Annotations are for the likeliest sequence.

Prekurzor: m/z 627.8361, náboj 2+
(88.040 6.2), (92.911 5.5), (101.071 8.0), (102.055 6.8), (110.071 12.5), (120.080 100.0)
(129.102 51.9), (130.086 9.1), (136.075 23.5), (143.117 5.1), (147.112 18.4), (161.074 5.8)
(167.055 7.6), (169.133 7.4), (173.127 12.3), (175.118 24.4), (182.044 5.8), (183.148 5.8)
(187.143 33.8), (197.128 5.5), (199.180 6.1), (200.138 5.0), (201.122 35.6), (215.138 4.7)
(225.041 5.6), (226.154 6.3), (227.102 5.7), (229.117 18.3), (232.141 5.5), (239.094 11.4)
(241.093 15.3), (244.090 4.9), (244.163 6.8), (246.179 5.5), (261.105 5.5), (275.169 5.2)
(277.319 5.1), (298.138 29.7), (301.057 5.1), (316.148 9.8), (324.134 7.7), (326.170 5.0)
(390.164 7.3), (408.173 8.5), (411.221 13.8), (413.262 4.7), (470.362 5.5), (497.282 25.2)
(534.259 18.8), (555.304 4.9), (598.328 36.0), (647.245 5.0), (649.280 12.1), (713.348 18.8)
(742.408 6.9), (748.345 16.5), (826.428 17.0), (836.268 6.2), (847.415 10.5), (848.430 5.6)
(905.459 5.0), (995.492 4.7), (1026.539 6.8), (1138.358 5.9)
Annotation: y1+ (175.118), y2+ (232.141), y5+ (497.282), y6+ (598.328), y7+ (713.348), y8+ (826.428), y10+ (1026.539), b2+ (229.117), b3+ (316.148), b3-H2O+ (298.138), b4-H2O+ (411.221), a1+ (88.040), a2+ (201.122)
Candidate sequences:
1) DLSIIDTPPAGR 0.99
PTMs: none | Share of listed intensity explained: 30% | Backbone bonds with an ion: 8 of 11 | Taxon: Nitrospira moscoviensis | Order not shown by the fragments: D1-L2, P8-A10

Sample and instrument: Source species: Nitrospira moscoviensis. Sample conditions: run type: fraction series; strain: M-1; genome: NZ_CP011801.1; material: cells; medium: NOB mineral salts medium with nitrite; setting: membrane bioreactor, steady state; extract: soluble protein fraction, high pH reversed-phase fractionated; fraction: high pH fraction 3. For digestion, trypsin was used. MS instrument: Q Exactive.